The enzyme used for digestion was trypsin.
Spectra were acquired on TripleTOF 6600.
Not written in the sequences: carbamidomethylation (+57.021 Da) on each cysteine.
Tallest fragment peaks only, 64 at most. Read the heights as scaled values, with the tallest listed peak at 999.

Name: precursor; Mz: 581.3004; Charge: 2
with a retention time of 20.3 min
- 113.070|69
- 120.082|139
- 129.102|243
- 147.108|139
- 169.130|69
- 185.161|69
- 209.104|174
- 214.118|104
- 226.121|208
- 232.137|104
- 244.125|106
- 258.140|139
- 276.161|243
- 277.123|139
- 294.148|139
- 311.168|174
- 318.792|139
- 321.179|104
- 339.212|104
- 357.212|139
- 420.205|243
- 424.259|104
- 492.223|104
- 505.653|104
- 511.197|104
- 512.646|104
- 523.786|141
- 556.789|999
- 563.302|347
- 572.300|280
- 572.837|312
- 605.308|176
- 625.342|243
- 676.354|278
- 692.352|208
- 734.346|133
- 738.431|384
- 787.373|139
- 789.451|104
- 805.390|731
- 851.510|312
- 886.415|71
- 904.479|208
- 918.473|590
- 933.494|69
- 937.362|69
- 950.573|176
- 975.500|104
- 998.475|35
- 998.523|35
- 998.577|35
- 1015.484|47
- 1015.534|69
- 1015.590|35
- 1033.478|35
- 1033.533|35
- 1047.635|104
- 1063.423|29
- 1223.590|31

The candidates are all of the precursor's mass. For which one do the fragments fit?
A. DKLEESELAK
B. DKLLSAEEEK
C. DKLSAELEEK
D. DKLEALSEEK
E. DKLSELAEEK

DKLEALSEEK (D). Matching the b and y ions to the spectrum gives 7 for A, 6 for B, 7 for C, 9 for D and 6 for E.

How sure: 0.99
Assignments: {"129.102": "y1-18", "226.121": "b2-18", "244.125": "b2", "258.140": "y2-18", "294.148": "y5-18^2+", "357.212": "b3", "492.223": "y4", "523.786": "y9^2+", "572.300": "parent-18^2+", "605.308": "y5", "676.354": "y6", "787.373": "y7-18", "805.390": "y7", "918.473": "y8", "998.475": "b9-17", "1015.484": "b9"}